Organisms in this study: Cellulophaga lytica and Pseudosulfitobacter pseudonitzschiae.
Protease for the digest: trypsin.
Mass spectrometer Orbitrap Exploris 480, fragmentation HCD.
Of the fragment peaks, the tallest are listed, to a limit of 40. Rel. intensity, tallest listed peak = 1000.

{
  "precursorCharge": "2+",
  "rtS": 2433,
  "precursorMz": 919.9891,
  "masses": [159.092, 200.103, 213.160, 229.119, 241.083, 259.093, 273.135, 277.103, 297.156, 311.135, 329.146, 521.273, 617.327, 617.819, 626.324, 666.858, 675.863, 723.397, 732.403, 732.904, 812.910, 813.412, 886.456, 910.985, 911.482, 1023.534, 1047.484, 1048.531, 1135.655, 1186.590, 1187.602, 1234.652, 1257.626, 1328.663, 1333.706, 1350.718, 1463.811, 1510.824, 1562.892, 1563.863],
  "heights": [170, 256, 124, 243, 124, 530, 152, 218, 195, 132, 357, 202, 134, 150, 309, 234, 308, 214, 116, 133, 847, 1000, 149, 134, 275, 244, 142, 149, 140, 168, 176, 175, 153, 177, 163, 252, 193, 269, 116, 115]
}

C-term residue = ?
Glutamate (E)

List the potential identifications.
QAEPLLARGEWVLVEE
Confidence: near certain, 99%

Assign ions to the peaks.
y2-18 at 259.09; b3 at 329.15; b11^2 at 626.32; b12^2 at 675.86; precursor-17^2 at 911.48; y13 at 1510.82; b2 at 200.10; b12 at 1350.72; VE internal at 229.12; b12-18^2 at 666.86; y2 at 277.10; b7 at 723.40; b5-18 at 521.27; b13 at 1463.81; y10 at 1187.60; imm W at 159.09; b12-17 at 1333.71; b11-17^2 at 617.82; b10-17 at 1048.53; precursor-18^2 at 910.99; b11-18^2 at 617.33; b13^2 M+1 at 732.90; b3-18 at 311.14; VL internal at 213.16; b13^2 at 732.40

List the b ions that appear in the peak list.
b2, b3, b7, b11, b12 and b13.

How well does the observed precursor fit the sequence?
The calculated value is m/z 919.9860, and the resulting error is +3.4 ppm.